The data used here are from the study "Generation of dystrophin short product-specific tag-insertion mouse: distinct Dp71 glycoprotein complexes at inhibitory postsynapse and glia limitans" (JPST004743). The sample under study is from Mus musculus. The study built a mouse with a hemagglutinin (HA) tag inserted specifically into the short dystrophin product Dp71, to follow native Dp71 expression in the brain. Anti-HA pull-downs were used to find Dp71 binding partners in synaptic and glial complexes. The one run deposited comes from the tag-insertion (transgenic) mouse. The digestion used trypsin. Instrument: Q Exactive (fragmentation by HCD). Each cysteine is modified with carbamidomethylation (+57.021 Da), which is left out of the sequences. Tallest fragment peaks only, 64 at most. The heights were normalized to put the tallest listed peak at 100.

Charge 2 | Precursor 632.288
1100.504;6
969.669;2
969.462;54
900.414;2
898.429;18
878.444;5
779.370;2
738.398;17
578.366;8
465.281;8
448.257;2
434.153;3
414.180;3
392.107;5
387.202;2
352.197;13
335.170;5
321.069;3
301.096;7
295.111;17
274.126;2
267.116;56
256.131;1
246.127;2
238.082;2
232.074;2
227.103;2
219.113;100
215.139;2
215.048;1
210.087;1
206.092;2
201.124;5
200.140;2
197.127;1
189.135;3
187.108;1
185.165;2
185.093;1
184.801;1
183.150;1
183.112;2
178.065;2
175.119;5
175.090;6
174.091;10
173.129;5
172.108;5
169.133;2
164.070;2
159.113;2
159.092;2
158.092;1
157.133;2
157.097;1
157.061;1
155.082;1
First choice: YMACCLLYR[Methyl]
Confidence: 85%
Elemental formula: C55H86N14O14S3 | Monoisotopic mass: 1262.5610 Da | Share of listed intensity explained: 53% | Cleavages seen: 8 of 8 | Neutral mass: 1262.561 Da | Stretches of unproven order: none
Fragment assignments:
1100.504;6 y8
969.669;2 unknown
969.462;54 y7
900.414;2 unknown
898.429;18 y6
878.444;5 unknown
779.370;2 unknown
738.398;17 y5
578.366;8 y4
465.281;8 y3
448.257;2 y3-NH3
434.153;3 int. CCL
414.180;3 unknown
392.107;5 int. ACC
387.202;2 unknown
352.197;13 y2
335.170;5 y2-NH3
321.069;3 int. CC
301.096;7 unknown
295.111;17 b2
274.126;2 unknown
267.116;56 a2
256.131;1 unknown
246.127;2 unknown
238.082;2 unknown
232.074;2 int. AC
227.103;2 unknown
219.113;100 unknown
215.139;2 unknown
215.048;1 unknown
210.087;1 unknown
206.092;2 unknown
201.124;5 unknown
200.140;2 unknown
197.127;1 unknown
189.135;3 y1
187.108;1 unknown
185.165;2 unknown
185.093;1 unknown
184.801;1 unknown
183.150;1 unknown
183.112;2 unknown
178.065;2 unknown
175.119;5 unknown
175.090;6 unknown
174.091;10 unknown
173.129;5 unknown
172.108;5 y1-NH3
169.133;2 unknown
164.070;2 unknown
159.113;2 unknown
159.092;2 unknown
158.092;1 unknown
157.133;2 unknown
157.097;1 unknown
157.061;1 unknown
155.082;1 unknown